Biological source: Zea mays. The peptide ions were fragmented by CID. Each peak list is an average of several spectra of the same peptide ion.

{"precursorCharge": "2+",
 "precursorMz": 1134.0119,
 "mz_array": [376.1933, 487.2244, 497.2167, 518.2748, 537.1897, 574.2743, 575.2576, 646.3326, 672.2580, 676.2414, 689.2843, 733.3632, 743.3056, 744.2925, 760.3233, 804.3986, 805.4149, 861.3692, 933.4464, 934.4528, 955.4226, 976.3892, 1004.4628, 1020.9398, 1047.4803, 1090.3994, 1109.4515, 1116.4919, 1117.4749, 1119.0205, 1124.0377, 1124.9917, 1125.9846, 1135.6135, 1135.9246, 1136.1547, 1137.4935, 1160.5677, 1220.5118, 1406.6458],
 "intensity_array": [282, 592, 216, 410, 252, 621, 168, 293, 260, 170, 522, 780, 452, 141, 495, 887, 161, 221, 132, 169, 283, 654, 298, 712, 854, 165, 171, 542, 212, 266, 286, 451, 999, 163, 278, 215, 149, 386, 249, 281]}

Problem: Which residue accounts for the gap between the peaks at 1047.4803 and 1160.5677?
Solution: The separation is 113.0874, consistent with leucine or isoleucine (L/I) at residue mass 113.0841.

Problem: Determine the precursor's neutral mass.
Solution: Neutral mass = 2 × (m/z − 1.00728) = 2266.009 Da.

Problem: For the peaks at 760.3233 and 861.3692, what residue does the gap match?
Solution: That is a gap of 101.0459, so it matches threonine (T) (residue mass 101.0477).

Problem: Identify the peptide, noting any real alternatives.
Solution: LNMQSDATDMLNEASQLEEK
Match probability: 0.99

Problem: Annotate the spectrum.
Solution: 518.2748 (y4), 646.3326 (y5), 733.3632 (y6), 804.3986 (y7), 933.4464 (y8), 1047.4803 (y9), 1160.5677 (y10), 1406.6458 (y12), 487.2244 (b4), 689.2843 (b6), 760.3233 (b7), 861.3692 (b8), 976.3892 (b9), 1220.5118 (b11), 672.2580 (b6-NH3), 743.3056 (b7-NH3), 1090.3994 (b10-NH3), 1124.9917 (prec-H2O^2+), 805.4149 (y7 iso1)

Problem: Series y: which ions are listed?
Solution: y4, y5, y6, y7, y8, y9, y10 and y12.